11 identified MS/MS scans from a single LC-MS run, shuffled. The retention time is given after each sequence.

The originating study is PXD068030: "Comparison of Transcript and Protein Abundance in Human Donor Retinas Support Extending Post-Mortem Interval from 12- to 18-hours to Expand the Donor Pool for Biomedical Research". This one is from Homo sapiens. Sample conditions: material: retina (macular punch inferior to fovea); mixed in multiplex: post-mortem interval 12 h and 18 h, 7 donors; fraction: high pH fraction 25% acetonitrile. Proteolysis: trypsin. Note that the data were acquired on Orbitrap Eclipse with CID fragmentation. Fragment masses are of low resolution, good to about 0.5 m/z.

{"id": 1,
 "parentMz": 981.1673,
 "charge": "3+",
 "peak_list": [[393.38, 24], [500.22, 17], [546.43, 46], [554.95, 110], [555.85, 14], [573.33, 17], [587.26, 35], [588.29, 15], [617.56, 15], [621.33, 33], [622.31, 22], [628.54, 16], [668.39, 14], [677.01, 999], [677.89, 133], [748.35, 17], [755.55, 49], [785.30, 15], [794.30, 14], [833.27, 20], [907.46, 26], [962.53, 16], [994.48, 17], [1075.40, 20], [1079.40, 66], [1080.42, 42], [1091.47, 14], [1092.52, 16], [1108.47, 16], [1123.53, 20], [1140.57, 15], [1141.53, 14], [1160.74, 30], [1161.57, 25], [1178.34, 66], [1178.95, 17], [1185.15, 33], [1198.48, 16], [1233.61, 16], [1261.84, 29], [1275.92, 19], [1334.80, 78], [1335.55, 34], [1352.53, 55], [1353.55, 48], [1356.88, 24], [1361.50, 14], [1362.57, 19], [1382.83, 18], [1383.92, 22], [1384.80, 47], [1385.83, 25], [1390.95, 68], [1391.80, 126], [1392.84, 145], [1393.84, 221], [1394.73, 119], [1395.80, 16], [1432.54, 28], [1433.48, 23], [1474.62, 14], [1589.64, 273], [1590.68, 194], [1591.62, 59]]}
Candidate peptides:
1. [+304.2071]-STEATLSFGYLDPFPPEERPEVR, 99%
Fragment matches:
* 677.01 = y11²⁺
* 1589.64 = b12
* 1590.68 = b12 iso1
* 554.95 = y9²⁺
* 1352.53 = y11
* 1353.55 = y11 iso1
* 1160.74 = y20²⁺
* 907.46 = b6
* 393.38 = y6²⁺
* 1123.53 = b8-H2O
Retention time: 82.9 min

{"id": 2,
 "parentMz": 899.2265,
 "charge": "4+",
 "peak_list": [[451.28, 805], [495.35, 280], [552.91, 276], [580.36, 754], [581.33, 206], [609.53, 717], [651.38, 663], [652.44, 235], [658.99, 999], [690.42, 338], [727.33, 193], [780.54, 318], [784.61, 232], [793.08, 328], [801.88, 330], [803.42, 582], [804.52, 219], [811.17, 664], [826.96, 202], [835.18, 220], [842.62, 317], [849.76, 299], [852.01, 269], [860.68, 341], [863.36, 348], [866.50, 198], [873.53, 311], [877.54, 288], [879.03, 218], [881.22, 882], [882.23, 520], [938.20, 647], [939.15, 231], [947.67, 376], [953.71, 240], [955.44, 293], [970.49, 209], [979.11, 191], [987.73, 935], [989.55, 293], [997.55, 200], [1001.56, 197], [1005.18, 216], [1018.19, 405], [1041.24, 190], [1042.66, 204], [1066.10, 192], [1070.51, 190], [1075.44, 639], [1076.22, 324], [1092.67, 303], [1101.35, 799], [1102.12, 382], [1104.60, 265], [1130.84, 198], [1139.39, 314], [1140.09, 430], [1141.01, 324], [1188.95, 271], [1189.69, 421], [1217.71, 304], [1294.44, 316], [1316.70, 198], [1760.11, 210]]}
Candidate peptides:
1. [+304.2071]-GNTLLWDIVQDEDAVNLSEGLINEAEK[+304.2071], 99%
Fragment matches:
* 987.73 = b15²⁺
* 451.28 = y1
* 1101.35 = b17²⁺
* 580.36 = y2
* 811.17 = y12²⁺
* 651.38 = y3
* 938.20 = b14²⁺
* 1075.44 = y17²⁺
* 803.42 = b5
* 1018.19 = y16²⁺
* 860.68 = y13²⁺
* 690.42 = b4
* 780.54 = y4
* 1294.44 = b21²⁺
* 1139.39 = y18²⁺
* 1217.71 = b8
* 989.55 = b6
* 877.54 = y5-NH3
* 495.35 = b6²⁺ or y6-H2O²⁺
* 552.91 = b7²⁺
* 1188.95 = y19²⁺
* 1104.60 = b7
* 953.71 = y15²⁺
* 652.44 = y3 iso1
* 804.52 = b5 iso1
* 581.33 = y2 iso1
* 1316.70 = b9
Retention time: 114.3 min

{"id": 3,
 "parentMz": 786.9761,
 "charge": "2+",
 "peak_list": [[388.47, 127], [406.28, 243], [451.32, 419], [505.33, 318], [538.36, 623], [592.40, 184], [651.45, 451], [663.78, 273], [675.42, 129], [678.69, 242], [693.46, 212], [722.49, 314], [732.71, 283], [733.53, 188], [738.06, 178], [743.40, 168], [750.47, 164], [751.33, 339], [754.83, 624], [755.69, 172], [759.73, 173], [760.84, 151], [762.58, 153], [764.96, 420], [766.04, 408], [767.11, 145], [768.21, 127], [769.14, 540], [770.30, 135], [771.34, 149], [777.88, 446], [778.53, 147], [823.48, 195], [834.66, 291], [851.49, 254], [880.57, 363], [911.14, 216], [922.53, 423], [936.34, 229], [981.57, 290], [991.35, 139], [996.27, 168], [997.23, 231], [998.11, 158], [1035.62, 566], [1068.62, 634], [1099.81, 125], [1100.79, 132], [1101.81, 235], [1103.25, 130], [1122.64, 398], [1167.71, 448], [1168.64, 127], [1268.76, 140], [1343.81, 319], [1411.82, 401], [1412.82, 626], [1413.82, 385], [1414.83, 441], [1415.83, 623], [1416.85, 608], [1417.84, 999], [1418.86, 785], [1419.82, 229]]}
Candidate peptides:
1. [+304.2071]-TVSTGTALSK[+304.2071], 99%
Fragment matches:
* 1068.62 = y8
* 538.36 = y2
* 1035.62 = b8
* 651.45 = y3
* 1167.71 = y9
* 777.88 = parent-H2O²⁺
* 922.53 = b7
* 451.32 = y1
* 1122.64 = b9
* 880.57 = y6
* 505.33 = b2
* 722.49 = y4
* 981.57 = y7
* 851.49 = b6
* 406.28 = b1
* 693.46 = b4
* 823.48 = y5
* 592.40 = b3
* 750.47 = b5
* 675.42 = b4-H2O
* 1168.64 = y9 iso1
Retention time: 41.7 min

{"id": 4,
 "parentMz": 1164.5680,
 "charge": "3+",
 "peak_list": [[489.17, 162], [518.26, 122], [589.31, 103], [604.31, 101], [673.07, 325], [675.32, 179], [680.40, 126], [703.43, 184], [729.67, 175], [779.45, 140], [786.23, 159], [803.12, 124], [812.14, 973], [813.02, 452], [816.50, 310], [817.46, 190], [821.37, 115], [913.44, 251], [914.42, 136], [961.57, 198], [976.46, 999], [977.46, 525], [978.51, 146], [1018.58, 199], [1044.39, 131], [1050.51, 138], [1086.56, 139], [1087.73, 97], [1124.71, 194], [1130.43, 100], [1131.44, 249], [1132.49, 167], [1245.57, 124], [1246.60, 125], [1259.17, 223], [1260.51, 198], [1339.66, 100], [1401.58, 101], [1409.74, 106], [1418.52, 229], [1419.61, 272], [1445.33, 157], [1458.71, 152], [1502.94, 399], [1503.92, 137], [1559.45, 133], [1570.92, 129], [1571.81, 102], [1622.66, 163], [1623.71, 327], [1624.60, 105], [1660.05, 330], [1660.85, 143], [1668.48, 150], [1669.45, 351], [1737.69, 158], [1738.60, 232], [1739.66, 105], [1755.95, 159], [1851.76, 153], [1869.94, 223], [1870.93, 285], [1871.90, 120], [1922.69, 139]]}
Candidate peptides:
1. [+304.2071]-AAAANLC[+57.0215]PGDVILAIDGFGTESMTHADAQDR, 99%
Fragment matches:
* 976.46 = b7
* 812.14 = y15²⁺
* 977.46 = b7 iso1
* 673.07 = b11²⁺ or y19-H2O³⁺
* 816.50 = b6
* 1870.93 = b16 iso1
* 913.44 = y8
* 1131.44 = y10
* 1418.52 = y13
* 1869.94 = b16
* 1260.51 = y11
* 961.57 = y18²⁺
* 817.46 = b6 iso1
* 703.43 = b5
* 675.32 = y6
* 1132.49 = y10 iso1
* 1622.66 = y15
* 489.17 = y4
* 1737.69 = y16
* 914.42 = y8 iso1
* 1044.39 = y9
* 1570.92 = b13
* 1245.57 = b10
* 518.26 = b3
* 589.31 = b4
* 1571.81 = b13 iso1
* 1401.58 = y13-NH3
* 604.31 = y5
* 1130.43 = b9
Retention time: 95.4 min

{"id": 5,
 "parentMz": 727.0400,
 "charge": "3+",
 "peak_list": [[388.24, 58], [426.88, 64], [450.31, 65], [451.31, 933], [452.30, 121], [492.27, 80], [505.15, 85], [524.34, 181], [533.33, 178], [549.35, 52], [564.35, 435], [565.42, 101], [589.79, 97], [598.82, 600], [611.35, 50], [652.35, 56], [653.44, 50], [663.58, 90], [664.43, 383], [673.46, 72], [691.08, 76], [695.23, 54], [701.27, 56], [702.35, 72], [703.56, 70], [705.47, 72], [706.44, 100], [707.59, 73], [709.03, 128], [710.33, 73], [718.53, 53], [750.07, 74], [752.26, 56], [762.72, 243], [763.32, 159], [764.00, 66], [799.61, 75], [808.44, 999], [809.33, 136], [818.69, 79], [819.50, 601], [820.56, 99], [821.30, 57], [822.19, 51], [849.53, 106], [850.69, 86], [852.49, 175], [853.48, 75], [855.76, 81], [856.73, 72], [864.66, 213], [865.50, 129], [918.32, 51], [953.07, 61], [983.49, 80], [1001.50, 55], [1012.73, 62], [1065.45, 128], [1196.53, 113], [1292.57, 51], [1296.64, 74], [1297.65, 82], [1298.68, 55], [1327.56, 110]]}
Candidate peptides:
1. [+304.2071]-TVNTESEMMQC[+57.0215]LK[+304.2071], 99%
Fragment matches:
* 808.44 = b11²⁺
* 451.31 = y1
* 598.82 = b8²⁺
* 564.35 = y2
* 664.43 = b9²⁺
* 864.66 = b12²⁺
* 524.34 = b7-H2O²⁺
* 533.33 = b7²⁺
* 852.49 = y4
* 1065.45 = b7
* 452.30 = y1 iso1
* 1196.53 = b8
* 1327.56 = b9
* 849.53 = b5
* 565.42 = y2 iso1
* 706.44 = y3-H2O
* 589.79 = b8-H2O²⁺
* 505.15 = b2
* 855.76 = b12-H2O²⁺
* 492.27 = y5²⁺
* 983.49 = y5
* 853.48 = y4 iso1
* 702.35 = b4-H2O
* 426.88 = y4²⁺
Retention time: 62.8 min

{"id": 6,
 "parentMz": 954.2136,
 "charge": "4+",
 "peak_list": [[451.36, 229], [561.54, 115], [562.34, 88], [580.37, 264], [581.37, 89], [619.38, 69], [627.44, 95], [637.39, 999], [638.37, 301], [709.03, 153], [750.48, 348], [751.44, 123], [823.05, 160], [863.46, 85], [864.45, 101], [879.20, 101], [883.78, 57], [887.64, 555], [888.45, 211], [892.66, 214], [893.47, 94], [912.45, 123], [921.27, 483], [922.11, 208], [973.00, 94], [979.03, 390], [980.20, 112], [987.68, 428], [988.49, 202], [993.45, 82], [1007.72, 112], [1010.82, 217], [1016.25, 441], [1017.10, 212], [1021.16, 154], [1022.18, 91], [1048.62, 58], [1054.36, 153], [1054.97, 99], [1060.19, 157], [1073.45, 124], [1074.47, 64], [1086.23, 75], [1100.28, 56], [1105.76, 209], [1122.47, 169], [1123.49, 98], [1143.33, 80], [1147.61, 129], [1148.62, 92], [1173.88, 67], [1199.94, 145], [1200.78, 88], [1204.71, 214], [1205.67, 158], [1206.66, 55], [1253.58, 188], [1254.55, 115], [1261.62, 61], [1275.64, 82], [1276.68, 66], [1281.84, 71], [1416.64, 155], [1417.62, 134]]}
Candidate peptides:
1. [+304.2071]-AGQSSEEEMYNNEEAGPAFEEFLSLIGEK[+304.2071], 99%
Fragment matches:
* 637.39 = y3
* 887.64 = b13²⁺
* 921.27 = y14²⁺
* 1016.25 = b16²⁺
* 987.68 = b15²⁺
* 750.48 = y4
* 638.37 = y3 iso1
* 580.37 = y2
* 451.36 = y1
* 892.66 = y13²⁺
* 1253.58 = b9
* 1122.47 = b8
* 1416.64 = b10
* 1021.16 = y16²⁺
* 1199.94 = y19²⁺
* 1417.62 = b10 iso1
* 751.44 = y4 iso1
* 1254.55 = b9 iso1
* 864.45 = b6
* 1123.49 = b8 iso1
* 581.37 = y2 iso1
* 863.46 = y5
* 993.45 = b7
* 619.38 = y3-H2O
* 1100.28 = b18²⁺
Retention time: 112.5 min

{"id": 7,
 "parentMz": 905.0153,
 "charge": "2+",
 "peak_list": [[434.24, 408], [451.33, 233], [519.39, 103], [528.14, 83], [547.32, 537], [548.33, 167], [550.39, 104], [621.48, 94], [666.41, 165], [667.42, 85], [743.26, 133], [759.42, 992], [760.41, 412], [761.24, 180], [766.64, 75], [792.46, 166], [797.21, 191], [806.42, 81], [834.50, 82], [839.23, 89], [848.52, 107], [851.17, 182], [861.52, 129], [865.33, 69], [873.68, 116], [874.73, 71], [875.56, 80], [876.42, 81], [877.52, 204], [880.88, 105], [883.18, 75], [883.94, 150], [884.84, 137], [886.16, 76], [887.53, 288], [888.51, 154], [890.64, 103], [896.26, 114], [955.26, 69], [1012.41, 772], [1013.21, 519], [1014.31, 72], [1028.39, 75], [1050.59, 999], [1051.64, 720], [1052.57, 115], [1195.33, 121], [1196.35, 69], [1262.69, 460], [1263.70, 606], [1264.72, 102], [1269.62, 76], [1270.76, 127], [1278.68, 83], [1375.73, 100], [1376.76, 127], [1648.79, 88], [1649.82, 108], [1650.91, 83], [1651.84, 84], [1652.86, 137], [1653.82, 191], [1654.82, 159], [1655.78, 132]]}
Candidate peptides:
1. [+304.2071]-EIPDPSSINTK[+304.2071], 95%
Fragment matches:
* 1050.59 = y7
* 759.42 = b4
* 1051.64 = y7 iso1
* 547.32 = b2
* 1262.69 = y9
* 760.41 = b4 iso1
* 434.24 = b1
* 451.33 = y1
* 548.33 = b2 iso1
* 666.41 = y3
* 896.26 = parent-H2O²⁺
* 848.52 = y5-H2O
* 519.39 = a2
* 1375.73 = y10
* 667.42 = y3 iso1
Retention time: 54.1 min

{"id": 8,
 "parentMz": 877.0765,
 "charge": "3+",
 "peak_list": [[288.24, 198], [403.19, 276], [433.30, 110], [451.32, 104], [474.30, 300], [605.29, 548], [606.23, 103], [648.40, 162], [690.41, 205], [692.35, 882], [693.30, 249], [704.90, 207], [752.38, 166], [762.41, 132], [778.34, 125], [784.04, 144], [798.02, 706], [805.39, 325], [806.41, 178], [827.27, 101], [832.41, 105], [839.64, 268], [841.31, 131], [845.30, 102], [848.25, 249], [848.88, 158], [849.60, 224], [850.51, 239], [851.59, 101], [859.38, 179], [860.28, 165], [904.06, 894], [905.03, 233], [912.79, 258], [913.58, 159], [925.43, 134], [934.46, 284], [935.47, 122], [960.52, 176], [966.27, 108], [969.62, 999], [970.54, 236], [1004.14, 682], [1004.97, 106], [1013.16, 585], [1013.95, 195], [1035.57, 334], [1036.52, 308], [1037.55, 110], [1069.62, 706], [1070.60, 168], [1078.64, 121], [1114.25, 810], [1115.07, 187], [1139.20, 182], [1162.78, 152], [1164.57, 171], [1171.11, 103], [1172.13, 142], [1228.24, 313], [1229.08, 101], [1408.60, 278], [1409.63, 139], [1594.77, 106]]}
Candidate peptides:
1. [+304.2071]-QAWC[+57.0215]WQDEWTELSMADIR, 99%
Fragment matches:
* 969.62 = b12²⁺
* 904.06 = b11-H2O²⁺
* 692.35 = y6
* 1114.25 = b15²⁺
* 798.02 = b9²⁺
* 1069.62 = b14-H2O²⁺
* 1004.14 = b13-H2O²⁺
* 1013.16 = b13²⁺
* 605.29 = y5
* 1035.57 = y9
* 805.39 = y7
* 1228.24 = b17²⁺
* 474.30 = y4
* 934.46 = y8
* 1408.60 = b8
* 403.19 = y3
* 912.79 = b11²⁺
* 693.30 = y6 iso1
* 848.25 = b10²⁺
* 850.51 = b4
* 690.41 = b3
* 288.24 = y2
* 806.41 = y7 iso1
* 960.52 = b12-H2O²⁺
* 1164.57 = b6
* 1409.63 = b8 iso1
* 935.47 = y8 iso1
* 1078.64 = b14²⁺
* 433.30 = b1
* 1594.77 = b9
* 832.41 = b4-H2O
* 606.23 = y5 iso1
* 851.59 = b4 iso1
Retention time: 98.2 min

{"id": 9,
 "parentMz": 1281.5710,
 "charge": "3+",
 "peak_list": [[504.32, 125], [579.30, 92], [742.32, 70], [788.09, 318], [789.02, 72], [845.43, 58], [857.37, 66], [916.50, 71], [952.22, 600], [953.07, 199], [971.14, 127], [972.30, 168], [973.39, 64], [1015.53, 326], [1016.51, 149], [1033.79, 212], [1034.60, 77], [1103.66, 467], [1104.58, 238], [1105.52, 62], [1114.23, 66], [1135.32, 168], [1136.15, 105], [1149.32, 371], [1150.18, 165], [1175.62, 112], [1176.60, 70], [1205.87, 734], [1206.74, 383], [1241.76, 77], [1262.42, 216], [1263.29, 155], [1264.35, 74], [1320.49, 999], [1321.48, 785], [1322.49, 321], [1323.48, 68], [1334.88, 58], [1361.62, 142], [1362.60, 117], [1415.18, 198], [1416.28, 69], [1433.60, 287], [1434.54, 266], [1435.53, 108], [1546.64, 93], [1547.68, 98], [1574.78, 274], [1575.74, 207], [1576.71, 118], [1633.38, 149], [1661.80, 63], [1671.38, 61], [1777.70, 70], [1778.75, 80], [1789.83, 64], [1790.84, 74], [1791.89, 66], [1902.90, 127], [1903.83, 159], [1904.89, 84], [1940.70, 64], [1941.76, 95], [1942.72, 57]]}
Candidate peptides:
1. [+304.2071]-AGAPDEAVC[+57.0215]GENVSQIYC[+57.0215]ALLGC[+57.0215]MDDYTTDSR, 99%
Fragment matches:
* 1320.49 = y11
* 1321.48 = y11 iso1
* 1205.87 = b20²⁺
* 952.22 = b16²⁺
* 1103.66 = y9
* 1149.32 = b19²⁺
* 1015.53 = b8
* 788.09 = b13²⁺
* 1433.60 = y12
* 1574.78 = b13
* 1434.54 = y12 iso1
* 1104.58 = y9 iso1
* 1262.42 = b21²⁺
* 1033.79 = b17²⁺
* 1575.74 = b13 iso1
* 972.30 = y8
* 1135.32 = y19²⁺
* 1903.83 = b16 iso1
* 1016.51 = b8 iso1
* 1361.62 = b11
* 1902.90 = b16
* 971.14 = y16²⁺
* 504.32 = b3
* 1362.60 = b11 iso1
* 1175.62 = b9
* 1547.68 = y13 iso1
* 1546.64 = y13
* 579.30 = y5
* 1778.75 = y15 iso1
* 1241.76 = y21²⁺
* 1790.84 = b15 iso1
* 916.50 = b7
* 1176.60 = b9 iso1
* 742.32 = y6
* 1777.70 = y15
* 857.37 = y7
* 1789.83 = b15
* 973.39 = y8 iso1
* 1940.70 = y16
* 1661.80 = b14
* 845.43 = b6
* 1334.88 = y23²⁺
Retention time: 104.4 min

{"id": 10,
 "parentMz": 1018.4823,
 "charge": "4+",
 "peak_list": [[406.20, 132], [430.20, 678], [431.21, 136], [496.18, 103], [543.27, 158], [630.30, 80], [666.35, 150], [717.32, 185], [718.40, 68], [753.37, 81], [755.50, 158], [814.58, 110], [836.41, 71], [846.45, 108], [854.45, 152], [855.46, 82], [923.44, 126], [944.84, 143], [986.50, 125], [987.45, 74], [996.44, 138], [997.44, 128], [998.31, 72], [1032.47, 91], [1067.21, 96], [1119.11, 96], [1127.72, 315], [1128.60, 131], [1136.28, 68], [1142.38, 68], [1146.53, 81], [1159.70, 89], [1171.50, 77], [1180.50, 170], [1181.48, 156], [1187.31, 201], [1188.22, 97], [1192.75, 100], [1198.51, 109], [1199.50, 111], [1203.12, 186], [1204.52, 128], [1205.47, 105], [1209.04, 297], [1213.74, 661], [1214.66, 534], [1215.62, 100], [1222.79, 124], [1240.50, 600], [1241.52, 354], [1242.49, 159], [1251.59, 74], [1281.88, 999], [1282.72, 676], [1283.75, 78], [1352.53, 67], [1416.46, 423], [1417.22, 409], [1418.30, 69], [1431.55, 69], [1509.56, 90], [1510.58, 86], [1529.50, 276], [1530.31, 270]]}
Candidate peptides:
1. [+304.2071]-TPYSTC[+57.0215]PEPGDPFGSMATATAPAALEGGWESSLPASR, 99%
Fragment matches:
* 1281.88 = y26²⁺
* 430.20 = y4
* 1213.74 = b21-H2O²⁺
* 1240.50 = b8
* 1416.46 = y29²⁺
* 1241.52 = b8 iso1
* 1127.72 = b19-H2O²⁺
* 1529.50 = y31²⁺
* 1187.31 = b20²⁺
* 717.32 = y7
* 543.27 = y5
* 854.45 = b5
* 666.35 = b3
* 996.44 = b6-H2O
* 431.21 = y4 iso1
* 406.20 = b1
* 986.50 = y20²⁺
* 1222.79 = b21²⁺
* 814.58 = y16²⁺
* 846.45 = y8
* 1032.47 = y9
* 1509.56 = b11
* 1159.70 = y24²⁺
* 1510.58 = b11 iso1
* 855.46 = b5 iso1
* 753.37 = b4
* 1146.53 = y11
* 630.30 = y6
* 836.41 = b5-H2O
* 718.40 = y7 iso1
* 1136.28 = b19²⁺
Retention time: 91.5 min

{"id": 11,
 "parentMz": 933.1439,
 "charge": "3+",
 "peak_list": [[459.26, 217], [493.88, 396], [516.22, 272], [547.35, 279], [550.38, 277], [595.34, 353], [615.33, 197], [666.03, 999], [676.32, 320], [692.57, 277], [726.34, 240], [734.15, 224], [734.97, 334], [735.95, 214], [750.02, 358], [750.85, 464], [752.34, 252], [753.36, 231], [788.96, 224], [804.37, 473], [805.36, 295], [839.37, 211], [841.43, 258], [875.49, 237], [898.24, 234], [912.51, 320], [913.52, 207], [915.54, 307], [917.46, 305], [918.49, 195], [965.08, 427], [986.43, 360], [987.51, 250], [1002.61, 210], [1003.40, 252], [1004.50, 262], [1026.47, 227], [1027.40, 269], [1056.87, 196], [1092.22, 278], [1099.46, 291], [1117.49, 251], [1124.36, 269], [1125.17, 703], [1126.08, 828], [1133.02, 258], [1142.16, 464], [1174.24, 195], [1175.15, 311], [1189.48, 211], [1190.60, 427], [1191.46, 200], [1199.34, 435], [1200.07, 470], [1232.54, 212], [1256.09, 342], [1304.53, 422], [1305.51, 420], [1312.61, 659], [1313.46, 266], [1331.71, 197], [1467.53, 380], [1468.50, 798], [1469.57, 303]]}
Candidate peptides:
1. [+304.2071]-LEEQLSINVYDYNC[+57.0215]HVDLIR, 99%
Fragment matches:
* 1126.08 = y18²⁺
* 804.37 = b4
* 1199.34 = b17²⁺
* 1190.60 = y19²⁺
* 1304.53 = y10
* 1305.51 = y10 iso1
* 1467.53 = y11
* 595.34 = y9²⁺
* 1256.09 = b18²⁺
* 912.51 = y7
* 676.32 = b3
* 917.46 = b5
* 805.36 = b4 iso1
* 547.35 = b2
* 1092.22 = b15²⁺
* 516.22 = y4
* 1004.50 = b6
* 1133.02 = b16-NH3²⁺ or b16-H2O²⁺
* 752.34 = y6
* 1026.47 = y8
* 734.15 = y11²⁺
* 1189.48 = y9
* 913.52 = y7 iso1
* 615.33 = y5
* 918.49 = b5 iso1
Retention time: 81.9 min